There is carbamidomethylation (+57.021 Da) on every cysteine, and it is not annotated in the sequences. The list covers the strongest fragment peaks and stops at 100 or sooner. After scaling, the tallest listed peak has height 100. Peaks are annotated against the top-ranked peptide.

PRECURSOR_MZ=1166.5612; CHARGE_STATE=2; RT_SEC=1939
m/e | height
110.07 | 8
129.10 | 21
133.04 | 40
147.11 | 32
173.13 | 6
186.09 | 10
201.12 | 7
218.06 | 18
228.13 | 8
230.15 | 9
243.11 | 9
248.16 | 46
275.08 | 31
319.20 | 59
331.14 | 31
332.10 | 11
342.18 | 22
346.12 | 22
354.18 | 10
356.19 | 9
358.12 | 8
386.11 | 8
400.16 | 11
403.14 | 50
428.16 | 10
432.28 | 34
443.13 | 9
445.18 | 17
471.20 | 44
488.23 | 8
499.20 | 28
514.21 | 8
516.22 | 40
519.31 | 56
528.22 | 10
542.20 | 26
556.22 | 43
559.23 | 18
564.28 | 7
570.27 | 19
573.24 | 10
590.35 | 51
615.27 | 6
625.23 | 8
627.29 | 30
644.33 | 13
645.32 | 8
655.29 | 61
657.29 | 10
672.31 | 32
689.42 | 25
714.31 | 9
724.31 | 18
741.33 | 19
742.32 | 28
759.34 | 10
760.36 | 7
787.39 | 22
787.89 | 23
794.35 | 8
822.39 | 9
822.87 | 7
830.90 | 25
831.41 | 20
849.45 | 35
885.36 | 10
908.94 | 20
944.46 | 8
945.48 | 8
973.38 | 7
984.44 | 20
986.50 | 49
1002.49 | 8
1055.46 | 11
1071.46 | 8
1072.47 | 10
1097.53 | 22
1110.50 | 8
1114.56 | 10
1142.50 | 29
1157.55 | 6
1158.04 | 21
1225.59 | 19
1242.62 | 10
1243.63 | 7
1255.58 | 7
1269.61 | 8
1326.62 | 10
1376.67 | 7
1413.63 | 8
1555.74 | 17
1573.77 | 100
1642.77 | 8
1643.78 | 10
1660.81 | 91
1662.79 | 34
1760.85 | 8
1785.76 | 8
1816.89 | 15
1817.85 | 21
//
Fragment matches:
147.11,y1 +K
248.16,y2 +T
319.20,y3 +A
432.28,y4 +L
519.31,y5 +S
590.35,y6 +A
689.42,y7 +V
849.45,y8 +C
986.50,y9 +H
1114.56,y10 +Q
1242.62,y11 +Q
1573.77,y14 +PSF
787.39,y14++
1660.81,y15 +S
830.90,y15++
1816.89,y17 +GV
908.94,y17++
944.46,y18++ +A
331.14,b3 +LGC
445.18,b4 +N
516.22,b5 +A
573.24,b6 +G
672.31,b7 +V
759.34,b8 +S
129.10,y1-H2O
230.15,y2-H2O
1097.53,y10-NH3
1225.59,y11-NH3
1643.78,y15-NH3
822.39,y15-NH3++
428.16,b4-NH3
499.20,b5-NH3
556.22,b6-NH3
655.29,b7-NH3
741.33,b8-H2O
742.32,b8-NH3
488.23,a5
1157.55,precursor-H2O++
1158.04,precursor-NH3++
173.13,int. SL-CO
186.09,int. NA
201.12,int. SL
218.06,int. GC
228.13,int. AGV
243.11,int. NAG
275.08,int. CN
332.10,int. GCN
342.18,int. NAGV
346.12,int. CNA
403.14,int. GCNA
110.07,Imm-H
133.04,Imm-C(cam)
787.89,y14++ iso1
ID: LGCNAGVSPSFQQHCVASLATK (secure)
Molecular formula: C98H158N30O32S2
Matched intensity: 71%
Backbone bonds with an ion: 17 of 21
Protein: Inositol-tetrakisphosphate 1-kinase (ITPK1, Q13572)
Position in protein: 389-410
Taxon: Homo sapiens
Order not fixed by the main ion series: L1-C3, P9-F11

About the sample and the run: Sample organism: Homo sapiens. The sample: run type: fraction series; strain: MHCC97H; material: cells; health: hepatocellular carcinoma; method: Q Exactive, data-dependent LC-MS/MS. The spectra were recorded with HCD fragmentation.